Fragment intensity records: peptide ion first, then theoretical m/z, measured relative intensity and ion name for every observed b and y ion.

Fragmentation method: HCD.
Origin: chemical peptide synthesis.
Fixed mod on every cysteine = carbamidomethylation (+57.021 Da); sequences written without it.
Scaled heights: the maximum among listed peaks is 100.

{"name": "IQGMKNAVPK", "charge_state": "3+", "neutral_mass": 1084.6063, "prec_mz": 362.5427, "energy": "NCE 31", "peak_list": [[147.113, 21, "y1"], [242.150, 6, "b2"], [244.166, 100, "y2"], [299.171, 6, "b3"], [328.708, 3, "y6 2+"], [343.234, 4, "y3"], [394.228, 2, "y7 2+"], [414.271, 3, "y4"], [421.731, 5, "b8 2+"], [422.739, 5, "y8 2+"], [486.768, 3, "y9 2+"], [528.314, 5, "y5"], [656.409, 6, "y6"], [743.387, 1, "b7"], [844.471, 1, "y8"]]}

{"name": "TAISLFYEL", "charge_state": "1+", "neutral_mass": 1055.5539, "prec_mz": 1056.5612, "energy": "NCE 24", "peak_list": [[173.092, 3, "b2"], [261.145, 7, "y2"], [286.176, 8, "b3"], [373.208, 24, "b4"], [424.208, 14, "y3"], [486.292, 49, "b5"], [571.276, 37, "y4"], [633.361, 100, "b6"], [684.360, 15, "y5"], [771.392, 21, "y6"], [796.424, 70, "b7"], [884.476, 12, "y7"], [925.467, 89, "b8"]]}

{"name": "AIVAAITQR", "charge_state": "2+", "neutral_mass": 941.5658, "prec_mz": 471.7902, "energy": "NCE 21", "peak_list": [[175.119, 5, "y1"], [185.128, 82, "b2"], [284.197, 54, "b3"], [294.677, 2, "y5 2+"], [303.178, 7, "y2"], [355.234, 27, "b4"], [379.730, 64, "y7 2+"], [404.225, 30, "y3"], [426.271, 22, "b5"], [436.272, 6, "y8 2+"], [517.309, 44, "y4"], [539.355, 9, "b6"], [588.346, 73, "y5"], [659.383, 100, "y6"], [758.452, 98, "y7"]]}

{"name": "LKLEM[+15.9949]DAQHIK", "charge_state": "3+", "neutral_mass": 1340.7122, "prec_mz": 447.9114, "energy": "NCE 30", "peak_list": [[147.113, 55, "y1"], [199.132, 4, "y3 2+"], [242.186, 42, "b2"], [260.197, 42, "y2"], [298.679, 26, "y5 2+"], [316.178, 4, "b5 2+"], [355.270, 9, "b3"], [356.193, 3, "y6 2+"], [373.691, 9, "b6 2+"], [397.256, 46, "y3"], [429.711, 33, "y7 2+"], [484.313, 8, "b4"], [494.232, 33, "y8 2+"], [525.314, 39, "y4"], [541.769, 28, "b9 2+"], [550.774, 95, "y9 2+"], [596.352, 34, "y5"], [614.821, 96, "y10 2+"], [711.378, 100, "y6"], [746.375, 23, "b6"], [817.412, 3, "b7"], [858.414, 45, "y7"], [945.471, 12, "b8"], [987.456, 21, "y8"], [1082.530, 3, "b9"], [1100.541, 8, "y9"]]}

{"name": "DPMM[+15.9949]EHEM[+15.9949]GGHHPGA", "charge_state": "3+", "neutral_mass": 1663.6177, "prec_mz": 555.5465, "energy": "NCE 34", "peak_list": [[147.076, 2, "y2"], [213.087, 15, "b2"], [244.129, 100, "y3"], [344.127, 4, "b3"], [381.188, 6, "y4"], [523.217, 10, "y10 2+"], [587.738, 8, "y11 2+"], [632.290, 8, "y7"], [661.256, 15, "y12 2+"], [726.776, 20, "y13 2+"], [779.325, 5, "y8"]]}

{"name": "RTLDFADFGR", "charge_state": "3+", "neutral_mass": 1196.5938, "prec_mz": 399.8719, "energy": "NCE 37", "peak_list": [[175.119, 13, "y1"], [232.140, 12, "y2"], [258.156, 5, "b2"], [371.240, 9, "b3"], [379.209, 40, "y3"], [486.267, 100, "b4"], [494.236, 28, "y4"], [565.273, 9, "y5"], [633.336, 15, "b5"], [704.373, 1, "b6"], [712.341, 1, "y6"], [819.400, 1, "b7"]]}

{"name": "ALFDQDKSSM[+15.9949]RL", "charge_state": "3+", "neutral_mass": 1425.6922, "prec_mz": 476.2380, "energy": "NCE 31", "peak_list": [[132.102, 2, "y1"], [185.128, 20, "b2"], [369.202, 8, "y6 2+"], [426.716, 4, "y7 2+"], [435.238, 2, "y3"], [490.745, 17, "y8 2+"], [522.270, 12, "y4"], [548.259, 45, "y9 2+"], [609.302, 37, "y5"], [621.793, 100, "y10 2+"], [678.335, 10, "y11 2+"], [737.397, 15, "y6"], [852.424, 17, "y7"], [980.483, 5, "y8"]]}

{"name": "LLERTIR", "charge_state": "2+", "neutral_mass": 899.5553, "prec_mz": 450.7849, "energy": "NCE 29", "peak_list": [[175.119, 100, "y1"], [227.175, 25, "b2"], [273.180, 62, "y4 2+"], [288.203, 5, "y2"], [337.701, 13, "y5 2+"], [389.251, 16, "y3"], [394.243, 15, "y6 2+"], [512.319, 4, "b4"], [613.367, 22, "b5"], [726.451, 39, "b6"]]}

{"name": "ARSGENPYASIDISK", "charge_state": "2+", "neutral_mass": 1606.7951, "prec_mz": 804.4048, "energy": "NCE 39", "peak_list": [[147.113, 29, "y1"], [228.146, 5, "b2"], [234.145, 75, "y2"], [315.178, 2, "b3"], [347.229, 16, "y3"], [356.672, 30, "b7 2+"], [372.199, 2, "b4"], [438.204, 11, "b8 2+"], [462.256, 13, "y4"], [473.723, 8, "b9 2+"], [501.242, 20, "b5"], [517.239, 4, "b10 2+"], [575.340, 2, "y5"], [615.284, 94, "b6"], [662.372, 5, "y6"], [712.337, 3, "b7"], [733.409, 2, "y7"], [875.401, 23, "b8"], [896.472, 2, "y8"], [946.438, 21, "b9"], [993.525, 3, "y9"], [1033.470, 23, "b10"], [1107.568, 1, "y10"], [1146.554, 4, "b11"], [1261.581, 100, "b12"], [1374.665, 1, "b13"], [1461.697, 1, "b14"]]}

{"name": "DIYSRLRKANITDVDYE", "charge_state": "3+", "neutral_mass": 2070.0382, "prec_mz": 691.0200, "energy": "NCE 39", "peak_list": [[148.060, 61, "y1"], [229.118, 13, "b2"], [311.124, 30, "y2"], [392.182, 4, "b3"], [452.754, 2, "b7 2+"], [516.801, 3, "b8 2+"], [552.320, 4, "b9 2+"], [609.341, 13, "b10 2+"], [635.315, 5, "b5"], [665.883, 2, "b11 2+"], [716.407, 25, "b12 2+"], [748.399, 2, "b6"], [773.920, 100, "b13 2+"], [823.455, 23, "b14 2+"], [880.968, 78, "b15 2+"], [904.500, 4, "b7"], [962.500, 2, "b16 2+"]]}

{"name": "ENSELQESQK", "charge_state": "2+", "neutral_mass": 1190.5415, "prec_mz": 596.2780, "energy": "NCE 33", "peak_list": [[147.113, 42, "y1"], [244.093, 27, "b2"], [275.171, 10, "y2"], [331.125, 7, "b3"], [362.203, 46, "y3"], [460.167, 6, "b4"], [491.246, 62, "y4"], [619.305, 76, "y5"], [732.389, 100, "y6"], [861.431, 34, "y7"], [948.463, 68, "y8"]]}